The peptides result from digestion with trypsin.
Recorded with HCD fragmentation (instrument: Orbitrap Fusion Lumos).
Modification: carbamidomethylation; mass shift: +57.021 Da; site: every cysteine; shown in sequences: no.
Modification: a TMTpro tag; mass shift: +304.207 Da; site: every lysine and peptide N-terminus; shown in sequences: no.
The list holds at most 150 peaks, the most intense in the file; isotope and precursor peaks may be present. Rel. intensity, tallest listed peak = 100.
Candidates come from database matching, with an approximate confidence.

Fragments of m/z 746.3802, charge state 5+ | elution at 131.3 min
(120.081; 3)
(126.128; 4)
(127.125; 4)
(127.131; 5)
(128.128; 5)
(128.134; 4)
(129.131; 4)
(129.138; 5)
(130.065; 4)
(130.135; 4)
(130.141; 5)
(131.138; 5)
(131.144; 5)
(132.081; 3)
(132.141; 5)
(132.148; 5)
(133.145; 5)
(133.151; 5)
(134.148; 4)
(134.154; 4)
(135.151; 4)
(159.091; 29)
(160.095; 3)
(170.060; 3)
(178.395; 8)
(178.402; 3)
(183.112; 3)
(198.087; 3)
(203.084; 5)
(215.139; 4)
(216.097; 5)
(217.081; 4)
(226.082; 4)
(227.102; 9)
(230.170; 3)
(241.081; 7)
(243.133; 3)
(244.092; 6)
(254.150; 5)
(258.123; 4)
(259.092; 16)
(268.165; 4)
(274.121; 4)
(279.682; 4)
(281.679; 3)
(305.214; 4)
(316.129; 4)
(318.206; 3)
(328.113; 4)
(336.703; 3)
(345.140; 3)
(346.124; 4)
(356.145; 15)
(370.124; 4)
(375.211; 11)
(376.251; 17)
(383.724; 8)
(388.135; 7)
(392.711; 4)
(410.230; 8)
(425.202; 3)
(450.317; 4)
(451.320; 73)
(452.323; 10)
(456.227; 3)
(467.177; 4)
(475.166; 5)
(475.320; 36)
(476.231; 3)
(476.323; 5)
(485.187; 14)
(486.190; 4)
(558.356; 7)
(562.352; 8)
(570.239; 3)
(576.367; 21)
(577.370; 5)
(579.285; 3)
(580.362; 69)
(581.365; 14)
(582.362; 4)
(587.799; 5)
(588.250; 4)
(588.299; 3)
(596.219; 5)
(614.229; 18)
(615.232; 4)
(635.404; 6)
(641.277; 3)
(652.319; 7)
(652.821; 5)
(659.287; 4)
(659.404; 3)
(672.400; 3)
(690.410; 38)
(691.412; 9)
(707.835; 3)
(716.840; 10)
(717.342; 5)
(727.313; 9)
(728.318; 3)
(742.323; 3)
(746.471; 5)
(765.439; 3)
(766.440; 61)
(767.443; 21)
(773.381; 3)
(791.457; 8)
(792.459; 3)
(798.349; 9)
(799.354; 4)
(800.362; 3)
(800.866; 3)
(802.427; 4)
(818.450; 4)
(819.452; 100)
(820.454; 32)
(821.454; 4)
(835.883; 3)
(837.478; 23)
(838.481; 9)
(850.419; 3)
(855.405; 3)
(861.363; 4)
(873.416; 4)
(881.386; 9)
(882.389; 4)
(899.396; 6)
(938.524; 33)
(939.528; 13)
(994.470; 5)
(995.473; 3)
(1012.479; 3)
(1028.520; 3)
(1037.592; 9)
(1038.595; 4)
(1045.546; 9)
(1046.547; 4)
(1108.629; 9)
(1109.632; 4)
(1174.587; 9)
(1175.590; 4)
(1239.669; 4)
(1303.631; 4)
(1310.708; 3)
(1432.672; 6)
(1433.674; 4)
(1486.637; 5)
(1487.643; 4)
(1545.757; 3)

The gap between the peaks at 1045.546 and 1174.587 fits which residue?
Measured gap 129.041 versus residue mass 129.043: a match to glutamate (E).

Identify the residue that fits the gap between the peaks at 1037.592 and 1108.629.
The spacing of 71.037 matches alanine (A), whose residue mass is 71.037.

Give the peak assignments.
451.32	y1
580.36	y2
766.44	y3
383.72	y3^2
837.48	y4
938.52	y5
1037.59	y6
1108.63	y7
1239.67	y8
1310.71	y9
376.25	b1
475.32	b2
576.37	b3
690.41	b4
819.45	b5
1045.55	b7
1174.59	b8
1303.63	b9
1432.67	b10
1545.76	b11
562.35	y2-H2O
281.68	y2-H2O^2
375.21	y3-NH3^2
558.36	b3-H2O
672.40	b4-H2O
802.43	b5-NH3
1028.52	b7-NH3
791.46	a5
198.09	internal TN-H2O
203.08	internal AM
215.14	internal TL
216.10	internal TN
217.08	internal SE
226.08	internal NE-H2O
227.10	internal EP
241.08	internal EE-H2O
243.13	internal EL
244.09	internal NE
258.12	internal AW
259.09	internal EE
274.12	internal AMA
316.13	internal WE
328.11	internal SEE-H2O
345.14	internal TNE
346.12	internal SEE
356.15	internal EPE
370.12	internal EEE-H2O
388.14	internal EEE
475.17	internal SEEE
485.19	internal EPEE
614.23	internal PEEEE
727.31	internal PEEEEL
159.09	Imm-W
305.21	tag ion
126.13	reporter
127.13	reporter
127.13	reporter
128.13	reporter
128.13	reporter
129.13	reporter
129.14	reporter
130.14	reporter
130.14	reporter
131.14	reporter
131.14	reporter
132.14	reporter
132.15	reporter
133.15	reporter
133.15	reporter
134.15	reporter
134.15	reporter
135.15	reporter
160.10	Imm-W+i
452.32	y1+i
476.32	b2+i
486.19	internal EPEE+i
577.37	b3+i
581.37	y2+i
615.23	internal PEEEE+i
691.41	b4+i
728.32	internal PEEEEL+i
767.44	y3+i
792.46	a5+i
820.45	b5+i
821.45	b5+2i
838.48	y4+i
939.53	y5+i
1038.60	y6+i
1046.55	b7+i
1109.63	y7+i
1175.59	b8+i
1433.67	b10+i

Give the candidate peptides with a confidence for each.
1. AVTNEPEEEELATLSEEEIAMAVTAWEK, probability 99%

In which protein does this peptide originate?
Methionine--tRNA ligase, cytoplasmic (MARS1, P56192), residues 215 to 242.

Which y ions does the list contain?
y1, y2, y3, y4, y5, y6, y7, y8 and y9.

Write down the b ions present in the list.
b1, b2, b3, b4, b5, b7, b8, b9, b10 and b11.